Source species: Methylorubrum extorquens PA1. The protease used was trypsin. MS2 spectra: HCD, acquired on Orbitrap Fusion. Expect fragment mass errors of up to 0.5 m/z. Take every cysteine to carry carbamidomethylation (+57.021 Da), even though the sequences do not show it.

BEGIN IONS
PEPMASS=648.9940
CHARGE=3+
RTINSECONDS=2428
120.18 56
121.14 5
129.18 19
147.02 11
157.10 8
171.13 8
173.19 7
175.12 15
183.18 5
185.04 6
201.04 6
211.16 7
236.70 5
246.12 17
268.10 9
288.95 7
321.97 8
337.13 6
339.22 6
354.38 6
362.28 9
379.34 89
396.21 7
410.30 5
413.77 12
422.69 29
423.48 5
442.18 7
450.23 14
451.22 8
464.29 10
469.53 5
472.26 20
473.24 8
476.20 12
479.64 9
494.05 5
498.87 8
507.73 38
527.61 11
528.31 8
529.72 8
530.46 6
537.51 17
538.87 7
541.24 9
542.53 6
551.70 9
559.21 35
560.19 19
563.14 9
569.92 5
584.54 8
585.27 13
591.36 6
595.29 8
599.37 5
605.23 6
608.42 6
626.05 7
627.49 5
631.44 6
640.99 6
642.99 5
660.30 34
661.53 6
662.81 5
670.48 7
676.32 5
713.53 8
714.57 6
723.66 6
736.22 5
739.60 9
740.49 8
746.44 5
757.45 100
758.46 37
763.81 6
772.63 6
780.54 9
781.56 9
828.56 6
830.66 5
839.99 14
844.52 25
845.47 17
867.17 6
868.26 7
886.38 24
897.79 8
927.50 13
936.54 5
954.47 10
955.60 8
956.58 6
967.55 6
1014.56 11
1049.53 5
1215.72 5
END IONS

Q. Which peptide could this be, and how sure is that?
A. SSPLKAEPSGFSPTSPEAR
Certainty: secure

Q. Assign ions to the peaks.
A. 246.12 -> y2+; 472.26 -> y4+; 559.21 -> y5+; 660.30 -> y6+; 757.45 -> y7+; 379.34 -> y7++; 844.52 -> y8+; 422.69 -> y8++; 713.53 -> b7+; 954.47 -> b10+; 551.70 -> b11++; 595.29 -> b12++; 541.24 -> y5-H2O+; 147.02 -> a2+; 157.10 -> b2-H2O+ or y1-H2O+; 175.12 -> y1+ or b2+; 886.38 -> y17++ or b18++; 120.18 -> imm(F); 473.24 -> y4+ isotope; 758.46 -> y7+ isotope; 845.47 -> y8+ isotope

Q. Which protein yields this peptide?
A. S49 family peptidase (BK022_08455, A0A1S1P7E6), residues 174 to 192 (shared; other genes: 1).